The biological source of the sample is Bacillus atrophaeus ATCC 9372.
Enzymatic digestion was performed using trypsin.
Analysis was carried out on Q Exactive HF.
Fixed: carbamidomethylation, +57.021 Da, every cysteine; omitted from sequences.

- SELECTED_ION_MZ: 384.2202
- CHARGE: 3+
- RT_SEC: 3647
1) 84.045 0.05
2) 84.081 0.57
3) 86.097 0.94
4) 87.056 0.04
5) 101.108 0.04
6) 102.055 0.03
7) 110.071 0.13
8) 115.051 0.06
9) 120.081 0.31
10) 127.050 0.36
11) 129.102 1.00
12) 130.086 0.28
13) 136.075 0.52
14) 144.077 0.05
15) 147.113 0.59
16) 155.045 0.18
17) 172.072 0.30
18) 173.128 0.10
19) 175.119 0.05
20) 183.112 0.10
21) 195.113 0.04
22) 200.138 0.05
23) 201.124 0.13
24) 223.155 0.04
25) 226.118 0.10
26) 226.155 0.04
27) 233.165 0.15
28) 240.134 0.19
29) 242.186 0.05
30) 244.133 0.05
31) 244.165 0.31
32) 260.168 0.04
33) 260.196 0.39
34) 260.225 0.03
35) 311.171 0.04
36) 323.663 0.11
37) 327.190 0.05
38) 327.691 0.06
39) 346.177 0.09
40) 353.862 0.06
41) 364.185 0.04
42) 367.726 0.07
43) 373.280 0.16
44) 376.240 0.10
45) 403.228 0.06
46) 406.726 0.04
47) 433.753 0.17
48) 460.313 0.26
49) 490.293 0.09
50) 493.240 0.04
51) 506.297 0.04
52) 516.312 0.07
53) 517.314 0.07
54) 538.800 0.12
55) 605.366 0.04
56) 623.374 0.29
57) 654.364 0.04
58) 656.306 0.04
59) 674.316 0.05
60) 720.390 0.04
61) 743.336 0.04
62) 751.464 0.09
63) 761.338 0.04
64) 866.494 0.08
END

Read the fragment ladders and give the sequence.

Precursor m/z = 384.2202, charge = 3+, neutral mass = 1149.639 Da.

y series, C-terminal residue first, counted from water plus a proton (19.018):
y1 147.113: +128.095 = K
y2 260.196: +113.083 = L/I
y3 373.280: +113.084 = L/I
y4 460.313: +87.033 = S
y5 623.374: +163.061 = Y
y6 751.464: +128.090 = K
y7 866.494: +115.030 = D
Remaining mass between the last y ion and MH+: 284.15 = possibly Q + R (order not shown)

From these steps alone: [gap 284.15]DKYSLLK. Mass does not tell L from I, so L stands for either.

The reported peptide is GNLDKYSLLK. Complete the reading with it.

- GNL: calculated 284.148, observed 284.15
Total: 1149.639 Da calculated, 1149.639 Da from the precursor.

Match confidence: very strong
Ion assignments: 129.102 [y1-H2O]; 86.097 [imm(L/I)]; 147.113 [y1]; 84.081 [imm(K-NH3)]; 136.075 [imm(Y)]; 260.196 [y2]; 172.072 [b2]; 623.374 [y5]; 130.086 [y1-NH3]; 460.313 [y4]; 155.045 [b2-NH3]; 433.753 [y7^2]; 373.280 [y3]; 201.124 [internal SL]; 538.800 [y9-NH3^2]; 183.112 [internal SL-H2O]; 173.128 [internal SL-CO]; 376.240 [y6^2]; 490.293 [y8^2]; 751.464 [y6]; 346.177 [b6^2]; 866.494 [y7]; 367.726 [y6-NH3^2]; 144.077 [a2]; 674.316 [b6-NH3]; 242.186 [y2-H2O]; 605.366 [y5-H2O]; 364.185 [internal YSL]; 87.056 [imm(N)]; 101.108 [imm(K)]; 761.338 [b7-NH3]